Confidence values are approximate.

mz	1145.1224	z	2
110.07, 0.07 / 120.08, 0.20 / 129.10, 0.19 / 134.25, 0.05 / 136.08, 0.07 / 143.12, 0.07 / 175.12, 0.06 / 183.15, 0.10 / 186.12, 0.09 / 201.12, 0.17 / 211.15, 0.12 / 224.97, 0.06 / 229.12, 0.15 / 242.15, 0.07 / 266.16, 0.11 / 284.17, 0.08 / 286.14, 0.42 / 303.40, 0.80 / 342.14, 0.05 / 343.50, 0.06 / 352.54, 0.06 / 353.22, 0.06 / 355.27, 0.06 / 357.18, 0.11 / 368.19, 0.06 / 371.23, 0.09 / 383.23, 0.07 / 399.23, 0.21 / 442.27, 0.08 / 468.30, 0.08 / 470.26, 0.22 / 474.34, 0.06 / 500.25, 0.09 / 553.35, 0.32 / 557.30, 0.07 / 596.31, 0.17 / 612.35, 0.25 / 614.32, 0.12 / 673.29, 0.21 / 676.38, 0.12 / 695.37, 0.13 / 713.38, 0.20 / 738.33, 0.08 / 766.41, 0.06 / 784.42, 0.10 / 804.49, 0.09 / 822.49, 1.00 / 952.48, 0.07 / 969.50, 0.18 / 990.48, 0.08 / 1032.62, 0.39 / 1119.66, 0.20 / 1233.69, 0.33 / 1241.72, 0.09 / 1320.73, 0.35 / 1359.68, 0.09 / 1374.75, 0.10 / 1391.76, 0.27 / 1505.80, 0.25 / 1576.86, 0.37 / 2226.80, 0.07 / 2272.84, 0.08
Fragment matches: 284.17: y2, 468.30: y4, 612.35: y6, 822.49: y8, 1032.62: y10, 1119.66: y11, 1233.69: y12, 1320.73: y13, 1391.76: y14, 1505.80: y15, 1576.86: y16, 229.12: b2, 286.14: b3, 399.23: b4, 470.26: b5, 557.30: b6, 614.32: b7, 713.38: b8, 784.42: b9, 969.50: b11, 129.10: y1-H2O, 266.16: y2-H2O, 1374.75: y14-NH3, 596.31: b7-H2O, 695.37: b8-H2O, 766.41: b9-H2O, 952.48: b11-NH3, 201.12: a2, 371.23: a4, 442.27: a5, 183.15: internal PI-CO, 211.15: internal PI, 242.15: internal GLA, 110.07: imm. H
First choice: DLGLASGVANASNSPIPLGSLAHK
Assignment confidence: confident
Molecular formula: C99H165N29O33
Precursor mass error: +7.8 ppm
Share of listed intensity explained: 67%
Bond coverage: 17 of 23
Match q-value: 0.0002
Measured neutral mass: 2288.230 Da
Order not shown by the fragments: D1-L2, P15-I16, P17-L18, G19-S20, L21-A22, H23-K24

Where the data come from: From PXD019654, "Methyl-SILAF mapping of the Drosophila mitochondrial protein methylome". Organism(s): Drosophila melanogaster. Digested with trypsin. Peptide fragmentation: HCD.